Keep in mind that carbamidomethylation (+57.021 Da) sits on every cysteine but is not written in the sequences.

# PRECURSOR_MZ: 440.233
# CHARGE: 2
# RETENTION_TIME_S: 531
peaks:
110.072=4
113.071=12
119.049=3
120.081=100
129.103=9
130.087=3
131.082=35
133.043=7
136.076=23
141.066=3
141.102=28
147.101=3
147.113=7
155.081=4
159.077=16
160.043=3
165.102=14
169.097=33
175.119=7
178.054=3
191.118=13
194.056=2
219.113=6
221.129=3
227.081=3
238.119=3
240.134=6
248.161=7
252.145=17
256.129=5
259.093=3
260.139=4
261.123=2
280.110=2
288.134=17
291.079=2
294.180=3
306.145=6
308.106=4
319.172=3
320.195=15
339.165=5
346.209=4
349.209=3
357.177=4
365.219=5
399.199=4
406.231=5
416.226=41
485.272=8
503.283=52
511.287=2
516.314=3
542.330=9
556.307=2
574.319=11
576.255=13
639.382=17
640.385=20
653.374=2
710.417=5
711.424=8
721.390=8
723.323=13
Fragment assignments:
mz,ion
120.081,imm F
129.103,y(1)-18
130.087,y(1)-17
131.082,a(2)
141.066,b(2)-18
141.102,internal-AP-28
147.113,y(1)
155.081,internal-PG
159.077,b(2)
169.097,internal-AP
191.118,internal-FA-28
219.113,internal-FA
238.119,internal-PGT-18
248.161,y(2)
252.145,y(5)^2+
256.129,internal-PGT
288.134,b(3)-18
306.145,b(3)
349.209,y(3)
357.177,internal-PGTT
406.231,y(4)
485.272,y(5)-18
503.283,y(5)
556.307,y(6)-18
574.319,y(6)
721.390,y(7)
Sequences that fit:
* GTFAPGTTK (99%)
PTMs: none; Chemical formula: C39H62N10O13; Monoisotopic mass: 878.4498 Da; Bond coverage: 7 of 8; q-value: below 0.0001; Protein's organism: Chlamydomonas reinhardtii; Precursor neutral mass: 878.451 Da; Residues the ladder does not order: G1-T2

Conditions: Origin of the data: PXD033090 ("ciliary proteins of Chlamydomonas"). The sample material stems from Chlamydomonas reinhardtii. Recorded for this sample: strain: 21gr (CC-1690, mt+); genotype: wild type; material: cilia. Proteins were proteolysed with trypsin. Fragmentation was carried out by HCD, with Q Exactive HF as the instrument.